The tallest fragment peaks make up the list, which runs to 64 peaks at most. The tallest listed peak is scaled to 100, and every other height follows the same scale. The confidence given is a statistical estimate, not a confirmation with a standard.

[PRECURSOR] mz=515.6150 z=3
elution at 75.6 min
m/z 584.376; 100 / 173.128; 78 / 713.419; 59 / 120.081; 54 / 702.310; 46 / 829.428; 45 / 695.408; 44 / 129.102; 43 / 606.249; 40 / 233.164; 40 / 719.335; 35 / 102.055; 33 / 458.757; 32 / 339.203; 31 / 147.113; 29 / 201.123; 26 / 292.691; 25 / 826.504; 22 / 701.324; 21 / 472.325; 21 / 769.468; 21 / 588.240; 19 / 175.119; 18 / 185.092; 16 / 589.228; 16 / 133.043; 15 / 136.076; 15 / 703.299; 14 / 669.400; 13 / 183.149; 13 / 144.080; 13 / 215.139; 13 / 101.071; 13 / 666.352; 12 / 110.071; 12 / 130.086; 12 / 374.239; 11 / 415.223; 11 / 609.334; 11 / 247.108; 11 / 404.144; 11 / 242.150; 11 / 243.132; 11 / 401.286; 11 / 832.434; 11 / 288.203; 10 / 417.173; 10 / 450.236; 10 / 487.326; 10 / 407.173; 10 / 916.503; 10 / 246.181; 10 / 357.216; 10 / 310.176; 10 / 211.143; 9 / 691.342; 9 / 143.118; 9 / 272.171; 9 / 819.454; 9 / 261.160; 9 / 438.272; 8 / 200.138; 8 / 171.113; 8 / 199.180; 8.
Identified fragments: 147.113 is y1 +K, 246.181 is y2 +V, 374.239 is y3 +Q, 487.326 is y4 +L, 584.376 is y5 +P, 292.691 is y5^2+, 713.419 is y6 +E, 357.216 is y6^2+, 826.504 is y7 +I, 606.249 is b5, 719.335 is b6 +I, 129.102 is y1-H2O, 130.086 is y1-NH3, 695.408 is y6-H2O, 404.144 is b3-NH3, 588.240 is b5-H2O, 589.228 is b5-NH3, 701.324 is b6-H2O, 702.310 is b6-NH3, 101.071 is a1, 691.342 is a6, 183.149 is internal PL-CO, 211.143 is internal PL, 215.139 is internal IE-CO, 242.150 is internal LQ, 243.132 is internal IE, 339.203 is internal PLQ, 438.272 is internal PLQV, 102.055 is E immonium, 136.076 is Y immonium
Match: QYEANIIEPLQVK - secure, 99%
Modified residues: none
Chemical formula: C70H113N17O22
Error: -0.9 ppm
Matched intensity: 55%
Precursor neutral mass: 1543.823 Da

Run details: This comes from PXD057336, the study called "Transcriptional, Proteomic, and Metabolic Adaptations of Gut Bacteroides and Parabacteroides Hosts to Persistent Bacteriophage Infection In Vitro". The protease used was trypsin. Recorded with HCD fragmentation (instrument: Orbitrap Exploris 480).